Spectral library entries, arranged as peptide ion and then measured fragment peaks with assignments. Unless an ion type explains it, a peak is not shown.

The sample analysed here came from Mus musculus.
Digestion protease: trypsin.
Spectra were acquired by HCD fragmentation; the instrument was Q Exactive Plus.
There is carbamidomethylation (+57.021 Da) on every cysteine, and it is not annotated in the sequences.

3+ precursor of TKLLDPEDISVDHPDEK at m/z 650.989
147.113 / 58 y(1)+
213.123 / 23 b(2)-NH3+
258.146 / 46 y(2)-H2O+
276.157 / 43 y(2)+
342.130 / 82 int DPE
342.201 / 41 int LLD
411.199 / 30 y(7)-H2O++
455.216 / 19 int LDPE
457.155 / 53 int DPED
488.236 / 84 y(4)+
625.293 / 45 y(5)+
633.287 / 31 y(11)-H2O++
690.814 / 62 y(12)++
740.327 / 44 y(6)+
748.330 / 25 y(13)++
748.832 / 27 y(13)++ 13C
839.389 / 28 y(7)+
926.417 / 100 y(8)+
1154.537 / 56 y(10)+
1283.585 / 20 y(11)+
Est. probability: 90%

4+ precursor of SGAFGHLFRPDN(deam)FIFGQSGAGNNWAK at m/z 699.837
200.139 / 26 y(2)-H2O+
201.123 / 59 y(2)-NH3+
216.097 / 29 b(3)+
218.150 / 17 y(2)+
518.278 / 11 y(4)+
632.305 / 13 y(5)+
650.809 / 17 b(12)++
670.335 / 14 b(7)+
689.333 / 100 y(6)+
724.340 / 47 b(13)++
724.842 / 59 b(13)++ 13C
760.371 / 48 y(7)+
780.884 / 47 b(14)++
781.380 / 60 b(14)++ 13C
817.395 / 93 b(8)+
854.404 / 29 b(15)++
904.431 / 62 y(9)+
955.493 / 11 b(9)-H2O+
1015.451 / 9 y(10)-NH3+
1218.552 / 10 y(12)-H2O+
1447.682 / 26 b(13)+
Est. probability: 90%

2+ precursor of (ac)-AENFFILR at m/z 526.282
84.045 / 18 imm. E-H2O
86.061 / 93 a(1)+
86.097 / 100 imm. L/I
87.056 / 4 imm. N
102.055 / 27 imm. E
120.081 / 41 imm. F
175.119 / 54 y(1)+
215.102 / 77 a(2)+
225.087 / 15 b(2)-H2O+
234.124 / 15 int NF-CO
243.097 / 39 b(2)+
262.118 / 3 int NF
271.176 / 3 y(2)-NH3+
288.203 / 25 y(2)+
357.139 / 26 b(3)+
401.288 / 34 y(3)+
409.186 / 12 int NFF
504.206 / 4 b(4)+
548.355 / 67 y(4)+
695.422 / 41 y(5)+
792.437 / 26 y(6)-NH3+
809.465 / 85 y(6)+
921.480 / 11 y(7)-NH3+
938.509 / 10 y(7)+
Est. probability: 85%